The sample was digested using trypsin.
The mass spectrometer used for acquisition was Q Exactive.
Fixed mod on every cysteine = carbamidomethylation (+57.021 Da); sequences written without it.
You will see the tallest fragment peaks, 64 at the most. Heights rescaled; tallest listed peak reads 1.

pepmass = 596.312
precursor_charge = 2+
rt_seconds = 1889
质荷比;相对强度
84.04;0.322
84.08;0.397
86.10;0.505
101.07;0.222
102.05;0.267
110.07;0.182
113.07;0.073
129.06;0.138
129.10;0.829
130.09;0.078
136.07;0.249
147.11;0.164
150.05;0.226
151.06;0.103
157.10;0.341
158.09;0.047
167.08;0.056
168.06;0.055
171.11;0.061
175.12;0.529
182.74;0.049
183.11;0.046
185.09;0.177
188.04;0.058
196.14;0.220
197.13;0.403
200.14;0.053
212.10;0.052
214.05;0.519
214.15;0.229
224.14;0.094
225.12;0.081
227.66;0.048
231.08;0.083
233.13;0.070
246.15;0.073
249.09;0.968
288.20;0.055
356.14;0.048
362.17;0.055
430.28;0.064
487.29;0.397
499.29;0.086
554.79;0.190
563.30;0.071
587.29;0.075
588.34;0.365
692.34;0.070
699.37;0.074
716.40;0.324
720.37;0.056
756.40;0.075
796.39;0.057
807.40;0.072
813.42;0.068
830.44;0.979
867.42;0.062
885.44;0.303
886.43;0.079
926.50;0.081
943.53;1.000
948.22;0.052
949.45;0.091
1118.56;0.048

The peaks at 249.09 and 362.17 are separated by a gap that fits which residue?
A residue mass of 113.08, that of leucine or isoleucine (L/I), matches the observed gap of 113.08.

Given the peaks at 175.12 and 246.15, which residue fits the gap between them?
Measured gap 71.03 versus residue mass 71.04: a match to alanine (A).

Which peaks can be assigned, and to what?
943.53 y9, 830.44 y8, 249.09 b2, 175.12 y1, 86.10 imm L/I, 487.29 y5, 588.34 y6, 716.40 y7, 84.04 imm Q-NH3, 101.07 imm Q, 185.09 b2-CH4SO, 129.06 int. GA, 231.08 b2-H2O, 926.50 y9-NH3, 699.37 y7-NH3, 246.15 y2, 813.42 y8-NH3, 430.28 y4, 362.17 b3, 158.09 y1-NH3

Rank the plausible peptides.
TM[Oxidation]INQTGAIAR
Match probability: 0.99
Next best: none in contention

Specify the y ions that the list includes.
y1, y2, y4, y5, y6, y7, y8 and y9.

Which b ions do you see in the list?
b2 and b3.

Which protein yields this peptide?
HPGDS (MEDL_32333, A0A8S3SCN4), residues 61 to 71; the same sequence is also encoded elsewhere (other genes: 3).

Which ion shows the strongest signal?
Peak m/z 943.53 -> y9: the last 9 residues (INQTGAIAR), charge 1+.